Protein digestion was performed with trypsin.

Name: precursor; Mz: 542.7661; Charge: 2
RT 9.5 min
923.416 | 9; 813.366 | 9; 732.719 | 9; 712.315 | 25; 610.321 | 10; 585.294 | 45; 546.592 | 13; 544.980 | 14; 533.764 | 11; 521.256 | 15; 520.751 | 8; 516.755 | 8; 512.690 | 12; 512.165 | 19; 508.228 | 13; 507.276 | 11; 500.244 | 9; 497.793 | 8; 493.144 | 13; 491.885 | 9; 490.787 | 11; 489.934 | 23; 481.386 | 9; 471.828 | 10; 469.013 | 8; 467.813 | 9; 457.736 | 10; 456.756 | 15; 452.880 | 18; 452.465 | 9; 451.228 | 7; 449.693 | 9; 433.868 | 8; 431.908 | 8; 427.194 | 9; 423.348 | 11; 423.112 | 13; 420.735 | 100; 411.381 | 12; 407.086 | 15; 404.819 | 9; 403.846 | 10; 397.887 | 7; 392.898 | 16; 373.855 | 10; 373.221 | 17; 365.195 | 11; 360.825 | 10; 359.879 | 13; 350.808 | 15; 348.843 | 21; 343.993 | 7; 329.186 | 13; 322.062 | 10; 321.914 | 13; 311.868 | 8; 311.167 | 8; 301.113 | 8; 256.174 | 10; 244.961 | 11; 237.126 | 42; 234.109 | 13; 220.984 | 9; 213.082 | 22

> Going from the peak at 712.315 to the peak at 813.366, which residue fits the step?
They sit 101.051 apart, and that matches threonine (T) (residue mass 101.048).

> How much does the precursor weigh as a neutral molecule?
Taking the proton mass 1.00728 off the m/z and then multiplying by 2 gives 1083.518 Da.

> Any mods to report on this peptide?
No reportable modification.

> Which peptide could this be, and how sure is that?
EDVRPDTPR
Confidence: 0.90
Could also be: nothing close

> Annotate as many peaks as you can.
* 373.221 = y3
* 420.735 = y7^2
* 500.244 = b4
* 533.764 = precursor-H2O^2
* 585.294 = y5
* 712.315 = b6
* 813.366 = b7

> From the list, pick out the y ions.
y3, y5 and y7.

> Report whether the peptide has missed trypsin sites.
Missed cleavages: none.

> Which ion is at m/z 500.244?
That peak, m/z 500.244, is b4: the first 4 residues (EDVR), charge 1+.